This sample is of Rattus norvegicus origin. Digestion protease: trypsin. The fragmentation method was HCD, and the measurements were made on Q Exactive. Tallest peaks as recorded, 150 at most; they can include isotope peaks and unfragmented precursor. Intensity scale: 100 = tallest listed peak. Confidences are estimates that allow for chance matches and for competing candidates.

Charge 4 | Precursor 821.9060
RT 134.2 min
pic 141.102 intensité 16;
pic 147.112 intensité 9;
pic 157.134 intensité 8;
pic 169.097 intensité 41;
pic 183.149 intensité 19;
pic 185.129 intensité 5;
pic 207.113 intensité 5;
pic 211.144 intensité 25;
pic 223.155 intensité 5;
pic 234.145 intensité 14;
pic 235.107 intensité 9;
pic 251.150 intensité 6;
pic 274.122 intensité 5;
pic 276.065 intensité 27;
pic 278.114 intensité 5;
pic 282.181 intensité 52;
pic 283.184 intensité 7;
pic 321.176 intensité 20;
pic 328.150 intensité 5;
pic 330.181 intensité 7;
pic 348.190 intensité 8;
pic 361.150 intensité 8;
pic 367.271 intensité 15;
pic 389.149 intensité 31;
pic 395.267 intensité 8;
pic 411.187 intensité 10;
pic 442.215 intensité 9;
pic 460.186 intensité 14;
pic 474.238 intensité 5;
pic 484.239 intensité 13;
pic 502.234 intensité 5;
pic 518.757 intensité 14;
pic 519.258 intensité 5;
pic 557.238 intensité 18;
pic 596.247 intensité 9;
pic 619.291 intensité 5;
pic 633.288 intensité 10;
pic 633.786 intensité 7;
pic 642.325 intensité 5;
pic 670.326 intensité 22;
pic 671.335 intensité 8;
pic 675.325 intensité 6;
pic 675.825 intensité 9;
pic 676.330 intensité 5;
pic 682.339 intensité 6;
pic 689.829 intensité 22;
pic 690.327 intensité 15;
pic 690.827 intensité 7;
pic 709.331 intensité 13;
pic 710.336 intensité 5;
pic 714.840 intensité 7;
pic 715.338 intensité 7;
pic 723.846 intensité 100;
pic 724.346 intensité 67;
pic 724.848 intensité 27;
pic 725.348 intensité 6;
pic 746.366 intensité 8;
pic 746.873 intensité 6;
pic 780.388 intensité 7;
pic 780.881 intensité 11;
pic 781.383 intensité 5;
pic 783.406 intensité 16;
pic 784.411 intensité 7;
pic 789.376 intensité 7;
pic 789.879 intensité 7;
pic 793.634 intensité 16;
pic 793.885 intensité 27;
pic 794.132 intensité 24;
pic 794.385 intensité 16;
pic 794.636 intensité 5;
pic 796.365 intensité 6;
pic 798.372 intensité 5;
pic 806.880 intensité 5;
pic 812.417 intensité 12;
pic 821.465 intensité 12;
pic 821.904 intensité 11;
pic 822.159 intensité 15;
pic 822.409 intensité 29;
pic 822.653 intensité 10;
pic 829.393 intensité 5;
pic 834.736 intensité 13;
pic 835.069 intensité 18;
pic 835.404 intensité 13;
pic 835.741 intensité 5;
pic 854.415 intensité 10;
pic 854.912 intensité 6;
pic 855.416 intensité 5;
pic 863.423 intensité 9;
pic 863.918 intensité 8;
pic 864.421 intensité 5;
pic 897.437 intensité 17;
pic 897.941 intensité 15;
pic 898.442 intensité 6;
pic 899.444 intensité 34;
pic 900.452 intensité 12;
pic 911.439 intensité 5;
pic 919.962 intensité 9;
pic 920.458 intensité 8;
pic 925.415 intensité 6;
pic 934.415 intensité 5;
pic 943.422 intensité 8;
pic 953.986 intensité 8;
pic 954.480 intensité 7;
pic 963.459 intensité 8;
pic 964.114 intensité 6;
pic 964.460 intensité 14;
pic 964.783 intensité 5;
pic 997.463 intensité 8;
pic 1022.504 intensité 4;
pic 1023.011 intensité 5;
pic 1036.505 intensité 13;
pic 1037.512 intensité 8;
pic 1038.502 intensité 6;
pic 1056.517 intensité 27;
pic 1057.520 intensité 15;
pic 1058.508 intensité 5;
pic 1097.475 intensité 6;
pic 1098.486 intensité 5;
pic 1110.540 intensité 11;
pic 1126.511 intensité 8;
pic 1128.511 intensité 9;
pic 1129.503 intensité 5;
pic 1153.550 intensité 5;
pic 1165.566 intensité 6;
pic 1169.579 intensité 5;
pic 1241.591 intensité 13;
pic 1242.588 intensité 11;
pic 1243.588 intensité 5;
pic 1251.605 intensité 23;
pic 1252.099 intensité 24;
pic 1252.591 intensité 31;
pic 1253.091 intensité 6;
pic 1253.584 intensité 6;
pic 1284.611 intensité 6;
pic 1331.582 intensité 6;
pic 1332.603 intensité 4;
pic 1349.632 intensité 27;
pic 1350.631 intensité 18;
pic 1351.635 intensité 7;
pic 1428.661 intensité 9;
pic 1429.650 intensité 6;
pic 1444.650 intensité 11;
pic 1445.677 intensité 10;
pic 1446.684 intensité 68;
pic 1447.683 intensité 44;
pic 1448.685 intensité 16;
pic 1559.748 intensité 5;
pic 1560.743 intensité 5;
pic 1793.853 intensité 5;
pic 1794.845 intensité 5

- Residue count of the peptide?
  Residue count: 29.

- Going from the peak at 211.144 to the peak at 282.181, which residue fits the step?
  Gap 71.037: alanine (A), residue mass 71.037.

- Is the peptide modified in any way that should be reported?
  Yes, the peptide bears carbamidomethylation on C5.

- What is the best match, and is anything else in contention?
  IPAIC[+57.0215]DIPTEMHISFLPPSEHSNTLYSSK, probability 0.99

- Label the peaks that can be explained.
  141.102 -> internal-PA-28; 147.112 -> y1; 157.134 -> internal-AI-28; 169.097 -> internal-PA; 183.149 -> a2; 185.129 -> internal-AI; 207.113 -> internal-SF-28; 211.144 -> b2; 223.155 -> internal-HI-28; 234.145 -> y2; 235.107 -> internal-SF; 251.150 -> internal-HI; 274.122 -> internal-IC[+57.0215]; 276.065 -> internal-C[+57.0215]D; 282.181 -> b3; 283.184 -> b3+i; 321.176 -> y3; 328.150 -> internal-PTE; 330.181 -> internal-ISF-18; 348.190 -> internal-ISF; 367.271 -> a4; 389.149 -> internal-IC[+57.0215]D; 395.267 -> b4; 411.187 -> internal-PPSE; 442.215 -> internal-PAIC[+57.0215]; 460.186 -> internal-AIC[+57.0215]D; 484.239 -> y4; 502.234 -> internal-IC[+57.0215]DI; 518.757 -> y9(2+); 519.258 -> y9(2+)+i; 557.238 -> internal-PAIC[+57.0215]D; 596.247 -> internal-PTEMH; 642.325 -> a6; 670.326 -> b6; 671.335 -> b6+i; 675.325 -> y12(2+); 675.825 -> y12(2+)+i; 676.330 -> y12(2+)+2i; 689.829 -> b12(2+); 690.327 -> b12(2+)+i; 690.827 -> b12(2+)+2i; 709.331 -> internal-PTEMHI; 710.336 -> internal-PTEMHI+i; 714.840 -> y13-18(2+); 715.338 -> y13-18(2+)+i; 723.846 -> y13(2+); 724.346 -> y13(2+)+i; 724.848 -> y13(2+)+2i; 725.348 -> y13(2+)+3i; 746.366 -> b13(2+); 746.873 -> b13(2+)+i; 780.388 -> y14(2+); 780.881 -> b14-18(2+); 781.383 -> b14-18(2+)+i; 783.406 -> b7; 784.411 -> b7+i; 793.634 -> y28(4+); 793.885 -> y28(4+)+i; 794.132 -> y28(4+)+2i; 794.385 -> y28(4+)+3i; 812.417 -> y7; 821.904 -> precursor(4+); 822.159 -> precursor(4+)+i; 822.409 -> precursor(4+)+2i; 822.653 -> precursor(4+)+3i; 834.736 -> y22(3+); 835.069 -> y22(3+)+i; 835.404 -> y22(3+)+2i; 835.741 -> y22(3+)+3i; 854.415 -> b15-18(2+); 854.912 -> b15-18(2+)+i; 855.416 -> b15-18(2+)+2i; 863.423 -> b15(2+); 863.918 -> b15(2+)+i; 864.421 -> b15(2+)+2i; 897.437 -> y16(2+); 897.941 -> y16(2+)+i; 898.442 -> y16(2+)+2i; 899.444 -> y8; 900.452 -> y8+i; 919.962 -> b16(2+); 920.458 -> b16(2+)+i; 953.986 -> y17(2+); 954.480 -> y17(2+)+i; 964.114 -> y25(3+); 1022.504 -> y18(2+); 1023.011 -> y18(2+)+i; 1036.505 -> y9; 1037.512 -> y9+i; 1110.540 -> b10; 1241.591 -> b11; 1242.588 -> b11+i; 1243.588 -> b11+2i; 1251.605 -> y22(2+); 1252.099 -> y22(2+)+i; 1252.591 -> y22(2+)+2i; 1253.091 -> y22(2+)+3i; 1332.603 -> y12-17; 1349.632 -> y12; 1350.631 -> y12+i; 1351.635 -> y12+2i; 1428.661 -> y13-18; 1445.677 -> y25(2+); 1446.684 -> y13; 1447.683 -> y13+i; 1448.685 -> y13+2i; 1793.853 -> y16; 1794.845 -> y16+i